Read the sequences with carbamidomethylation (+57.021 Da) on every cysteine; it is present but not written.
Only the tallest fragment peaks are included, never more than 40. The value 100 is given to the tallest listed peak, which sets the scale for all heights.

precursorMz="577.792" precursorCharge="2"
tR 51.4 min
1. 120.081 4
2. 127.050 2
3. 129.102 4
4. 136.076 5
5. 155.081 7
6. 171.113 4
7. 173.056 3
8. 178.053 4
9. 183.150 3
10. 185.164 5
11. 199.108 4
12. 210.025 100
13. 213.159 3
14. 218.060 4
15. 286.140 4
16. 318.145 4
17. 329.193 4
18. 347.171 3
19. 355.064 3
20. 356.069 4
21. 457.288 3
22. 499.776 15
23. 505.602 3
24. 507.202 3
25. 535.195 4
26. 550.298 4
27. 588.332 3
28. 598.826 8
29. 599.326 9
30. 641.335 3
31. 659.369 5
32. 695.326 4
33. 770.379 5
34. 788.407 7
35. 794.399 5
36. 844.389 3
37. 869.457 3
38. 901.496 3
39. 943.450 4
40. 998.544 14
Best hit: (carb)-EIVEHLSER
Confidence in the match: toss-up
Peak identities:
m/z 173.056: b1
m/z 286.140: b2
m/z 641.335: y5
m/z 770.379: y6

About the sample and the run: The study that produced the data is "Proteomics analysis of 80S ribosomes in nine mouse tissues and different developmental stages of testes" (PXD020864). Sample: Mus musculus. Sample conditions: material: liver; time: adult; extract: 80S ribosome (monosome) proteins. Digestion of the proteins employed trypsin. Instrument: Orbitrap Fusion Lumos, HCD.